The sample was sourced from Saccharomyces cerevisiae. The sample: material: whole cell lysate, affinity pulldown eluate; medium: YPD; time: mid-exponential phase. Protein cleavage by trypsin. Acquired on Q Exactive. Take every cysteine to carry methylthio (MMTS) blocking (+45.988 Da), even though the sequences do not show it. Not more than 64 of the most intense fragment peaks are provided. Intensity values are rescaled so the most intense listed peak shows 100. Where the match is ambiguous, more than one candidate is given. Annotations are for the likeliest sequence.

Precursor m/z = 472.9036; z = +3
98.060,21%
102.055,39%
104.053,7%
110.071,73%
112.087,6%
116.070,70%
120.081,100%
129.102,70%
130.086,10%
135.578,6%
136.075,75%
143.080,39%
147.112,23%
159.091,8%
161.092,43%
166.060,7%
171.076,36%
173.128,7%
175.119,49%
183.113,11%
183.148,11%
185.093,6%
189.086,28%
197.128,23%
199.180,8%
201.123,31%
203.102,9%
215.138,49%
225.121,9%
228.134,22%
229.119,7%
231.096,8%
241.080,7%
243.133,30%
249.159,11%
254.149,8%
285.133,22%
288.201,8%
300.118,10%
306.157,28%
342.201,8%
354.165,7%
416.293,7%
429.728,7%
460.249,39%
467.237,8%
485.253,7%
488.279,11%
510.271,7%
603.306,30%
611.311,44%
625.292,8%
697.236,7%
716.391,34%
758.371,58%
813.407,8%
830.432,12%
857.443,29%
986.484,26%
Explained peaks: {"y1 +R": 175.119, "y2 +M": 306.157, "y5 +HPA": 611.311, "y6 +F": 758.371, "y7 +V": 857.443, "y8 +E": 986.484, "b2 +ST": 189.086, "y4-17^2+": 229.119, "b2-18": 171.076, "b3-18": 300.118, "a2": 161.092, "internal IEV": 342.201, "imm. E": 102.055, "imm. M": 104.053, "imm. H": 110.071, "imm. R-17": 112.087, "imm. F": 120.081}
Putative peptide: STEIEVFHPAMR, near certain
Calculated monoisotopic mass: 1415.6867 Da
Precursor error: +1.6 ppm
Share of listed intensity explained: 43%
Bonds covered: 7 of 11
Species: Saccharomyces cerevisiae
Measured neutral mass: 1415.689 Da
Order not fixed by the main ion series: S1-T2, E3-I4, H8-A10